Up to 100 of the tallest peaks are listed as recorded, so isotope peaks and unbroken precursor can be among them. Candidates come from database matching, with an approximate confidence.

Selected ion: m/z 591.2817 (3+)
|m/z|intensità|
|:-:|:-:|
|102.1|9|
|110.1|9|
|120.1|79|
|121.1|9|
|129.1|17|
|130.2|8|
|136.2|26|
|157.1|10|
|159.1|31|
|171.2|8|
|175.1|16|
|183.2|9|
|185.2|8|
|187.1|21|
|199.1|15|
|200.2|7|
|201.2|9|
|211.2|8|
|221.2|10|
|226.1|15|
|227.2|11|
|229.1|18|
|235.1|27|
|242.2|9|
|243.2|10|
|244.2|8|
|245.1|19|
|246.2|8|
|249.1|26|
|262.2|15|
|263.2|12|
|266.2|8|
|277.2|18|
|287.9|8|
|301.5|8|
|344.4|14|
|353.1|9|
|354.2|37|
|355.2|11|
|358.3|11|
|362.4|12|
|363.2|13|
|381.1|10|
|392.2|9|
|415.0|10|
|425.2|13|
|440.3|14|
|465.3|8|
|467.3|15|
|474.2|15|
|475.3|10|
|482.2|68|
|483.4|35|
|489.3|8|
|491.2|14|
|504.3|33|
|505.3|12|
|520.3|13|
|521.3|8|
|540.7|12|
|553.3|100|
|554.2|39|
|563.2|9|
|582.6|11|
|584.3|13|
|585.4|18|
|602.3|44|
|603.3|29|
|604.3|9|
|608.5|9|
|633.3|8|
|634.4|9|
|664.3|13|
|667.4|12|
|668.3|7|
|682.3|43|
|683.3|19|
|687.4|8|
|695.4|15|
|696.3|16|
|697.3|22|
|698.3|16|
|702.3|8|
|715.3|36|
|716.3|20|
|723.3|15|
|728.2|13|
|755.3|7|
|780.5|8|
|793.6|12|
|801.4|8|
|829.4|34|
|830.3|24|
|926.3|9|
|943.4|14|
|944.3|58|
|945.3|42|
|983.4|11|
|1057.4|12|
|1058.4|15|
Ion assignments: 175.1 is y1+ | 262.2 is y2+ | 425.2 is y3+ | 482.2 is y4+ | 553.3 is y5+ | 682.3 is y6+ | 829.4 is y7+ | 944.3 is y8+ | 1057.4 is y9+ | 249.1 is b2+ | 474.2 is b4+ | 602.3 is b5+ | 715.3 is b6+ | 943.4 is b8+ | 157.1 is y1-H2O+ | 245.1 is y2-NH3+ | 664.3 is y6-H2O+ | 584.3 is b5-H2O+ | 697.3 is b6-H2O+ | 687.4 is a6+ | 120.1 is imm. F | 136.2 is imm. Y | 554.2 is y5+ isotope | 683.3 is y6+ isotope | 716.3 is b6+ isotope | 830.3 is y7+ isotope | 945.3 is y8+ isotope
Matches:
#1 M[Oxidation]TPQQILDFEAGYSR (low, 50%)
#2 M[Oxidation]TPQQLLDFEAGYSR (low, 50%)
These differ only by I and L, which have the same mass.
Measured neutral mass: 1770.823 Da

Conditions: Taxonomy: Salmonella phage SPN3US. Sample conditions: material: cells; medium: M9CA medium with glucose. The protein sample was treated with trypsin for digestion. The mass spectrometer was Orbitrap Fusion Lumos. Fragment masses are of low resolution, good to about 0.5 m/z.